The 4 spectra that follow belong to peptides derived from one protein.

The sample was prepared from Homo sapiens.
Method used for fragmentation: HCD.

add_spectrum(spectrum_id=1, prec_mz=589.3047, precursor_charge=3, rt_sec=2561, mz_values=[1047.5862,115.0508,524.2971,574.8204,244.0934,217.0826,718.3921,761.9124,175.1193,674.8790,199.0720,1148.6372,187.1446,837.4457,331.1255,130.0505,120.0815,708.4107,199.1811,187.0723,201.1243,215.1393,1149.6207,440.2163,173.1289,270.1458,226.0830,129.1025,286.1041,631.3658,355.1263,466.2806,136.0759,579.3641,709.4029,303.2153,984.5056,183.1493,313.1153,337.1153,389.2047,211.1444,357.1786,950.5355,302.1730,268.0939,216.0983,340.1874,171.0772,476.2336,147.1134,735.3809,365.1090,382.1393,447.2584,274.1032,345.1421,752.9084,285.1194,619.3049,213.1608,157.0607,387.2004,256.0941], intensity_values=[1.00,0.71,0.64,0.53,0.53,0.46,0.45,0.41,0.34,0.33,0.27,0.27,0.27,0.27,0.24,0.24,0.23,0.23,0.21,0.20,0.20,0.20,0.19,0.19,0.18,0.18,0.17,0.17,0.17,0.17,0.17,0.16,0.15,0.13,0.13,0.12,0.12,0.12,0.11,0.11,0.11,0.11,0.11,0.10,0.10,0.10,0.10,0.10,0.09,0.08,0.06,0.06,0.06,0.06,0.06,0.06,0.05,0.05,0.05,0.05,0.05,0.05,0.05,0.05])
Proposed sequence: GGESSSITPLEELYKR (very strong)
Ions assigned: 1047.5862 y8, 115.0508 b2, 524.2971 y8^2, 574.8204 y9^2, 244.0934 b3, 217.0826 internal ES, 718.3921 y12^2, 761.9124 y13^2, 175.1193 y1, 674.8790 y11^2, 199.0720 internal ES-H2O, 1148.6372 y9, 187.1446 internal IT-CO, 837.4457 y6, 331.1255 b4, 708.4107 y5, 187.0723 internal GE, 201.1243 internal SI, 215.1393 internal IT, 173.1289 internal SI-CO, 226.0830 b3-H2O, 631.3658 y10^2, 466.2806 y3, 136.0759 immonium Y, 579.3641 y4, 303.2153 y2, 183.1493 internal PL-CO, 313.1153 b4-H2O, 389.2047 internal SSIT, 211.1444 internal PL, 950.5355 y7, 302.1730 internal SIT, 216.0983 a3, 340.1874 internal PLE, 274.1032 internal GES, 752.9084 y13-H2O^2, 256.0941 internal GES-H2O

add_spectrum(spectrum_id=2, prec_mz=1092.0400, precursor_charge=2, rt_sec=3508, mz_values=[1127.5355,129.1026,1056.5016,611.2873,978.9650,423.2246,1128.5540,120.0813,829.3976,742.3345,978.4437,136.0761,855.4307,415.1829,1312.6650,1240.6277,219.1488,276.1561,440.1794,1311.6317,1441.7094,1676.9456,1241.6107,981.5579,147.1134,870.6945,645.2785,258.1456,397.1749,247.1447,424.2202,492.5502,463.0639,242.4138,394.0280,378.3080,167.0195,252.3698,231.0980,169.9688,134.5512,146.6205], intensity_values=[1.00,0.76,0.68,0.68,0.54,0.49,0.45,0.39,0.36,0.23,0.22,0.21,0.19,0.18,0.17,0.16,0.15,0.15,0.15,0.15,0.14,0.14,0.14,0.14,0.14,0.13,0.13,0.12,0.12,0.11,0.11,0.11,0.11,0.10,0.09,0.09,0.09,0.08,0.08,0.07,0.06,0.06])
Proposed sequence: KVPSTETEALASNLMGMFEK (very strong)
Ions assigned: 1127.5355 y10, 129.1026 y1-H2O, 1056.5016 y9, 611.2873 y5, 423.2246 y3, 120.0813 immonium F, 742.3345 y6, 978.4437 y18^2, 415.1829 internal PSTE, 1240.6277 y11, 276.1561 y2, 1311.6317 y12, 147.1134 y1, 645.2785 internal PSTETE, 258.1456 y2-H2O, 231.0980 internal TE

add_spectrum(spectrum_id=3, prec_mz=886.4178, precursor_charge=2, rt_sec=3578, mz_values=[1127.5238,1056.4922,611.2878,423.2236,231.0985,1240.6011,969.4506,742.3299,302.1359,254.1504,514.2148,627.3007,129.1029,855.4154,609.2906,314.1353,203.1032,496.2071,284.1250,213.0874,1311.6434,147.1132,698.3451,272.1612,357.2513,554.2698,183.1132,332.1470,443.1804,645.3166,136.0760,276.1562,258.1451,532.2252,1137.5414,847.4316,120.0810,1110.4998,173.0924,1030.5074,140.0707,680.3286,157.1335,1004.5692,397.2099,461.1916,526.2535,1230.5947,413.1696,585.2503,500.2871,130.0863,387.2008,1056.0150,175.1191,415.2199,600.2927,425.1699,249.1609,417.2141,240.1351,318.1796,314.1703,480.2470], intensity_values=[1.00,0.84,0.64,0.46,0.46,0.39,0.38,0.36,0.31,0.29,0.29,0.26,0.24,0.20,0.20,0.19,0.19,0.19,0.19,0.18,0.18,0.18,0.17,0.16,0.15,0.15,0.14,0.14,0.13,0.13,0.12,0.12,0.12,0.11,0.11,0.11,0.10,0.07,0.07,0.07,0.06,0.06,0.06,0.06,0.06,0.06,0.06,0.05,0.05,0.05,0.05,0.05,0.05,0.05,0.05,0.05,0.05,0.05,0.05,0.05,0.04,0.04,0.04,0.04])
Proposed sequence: TETEALASNLMGMFEK (very strong)
Ions assigned: 1127.5238 y10, 1056.4922 y9, 611.2878 y5, 423.2236 y3, 231.0985 b2, 1240.6011 y11, 969.4506 y8, 742.3299 y6, 302.1359 internal TEA, 254.1504 internal LAS-H2O, 514.2148 b5-H2O, 627.3007 b6-H2O, 129.1029 y1-H2O, 855.4154 y7, 314.1353 b3-H2O, 203.1032 a2, 284.1250 internal TEA-H2O, 213.0874 b2-H2O, 1311.6434 y12, 147.1132 y1, 698.3451 b7-H2O, 272.1612 internal LAS, 554.2698 y4, 332.1470 b3, 443.1804 b4-H2O, 645.3166 b6, 276.1562 y2, 258.1451 y2-H2O, 532.2252 b5, 120.0810 immonium F, 1110.4998 y10-NH3, 1030.5074 b10, 461.1916 b4, 130.0863 y1-NH3, 415.2199 internal TEAL, 314.1703 internal EAL

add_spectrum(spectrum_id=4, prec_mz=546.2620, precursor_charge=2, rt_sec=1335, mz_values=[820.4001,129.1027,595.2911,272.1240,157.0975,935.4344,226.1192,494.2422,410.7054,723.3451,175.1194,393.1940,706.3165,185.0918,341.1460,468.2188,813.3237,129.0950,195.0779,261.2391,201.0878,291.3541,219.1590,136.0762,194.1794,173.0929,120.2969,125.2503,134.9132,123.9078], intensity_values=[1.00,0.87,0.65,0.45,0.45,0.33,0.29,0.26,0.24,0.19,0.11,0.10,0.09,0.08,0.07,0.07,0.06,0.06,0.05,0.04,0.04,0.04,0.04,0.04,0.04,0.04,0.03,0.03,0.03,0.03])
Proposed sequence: GVDPQTTSMR (very strong)
Ions assigned: 820.4001 y7, 129.1027 a2, 595.2911 y5, 272.1240 b3, 157.0975 b2, 935.4344 y8, 226.1192 internal PQ, 494.2422 y4, 410.7054 y7^2, 723.3451 y6, 175.1194 y1, 393.1940 y3, 706.3165 y6-NH3, 341.1460 internal DPQ, 468.2188 y8^2

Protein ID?
Rab GDP dissociation inhibitor alpha (GDI1, P31150).

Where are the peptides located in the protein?
GGESSSITPLEELYKR (40-55), KVPSTETEALASNLMGMFEK (118-137), TETEALASNLMGMFEK (122-137), GVDPQTTSMR (160-169).

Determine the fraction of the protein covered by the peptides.
They cover 46 of 447 residues (10%).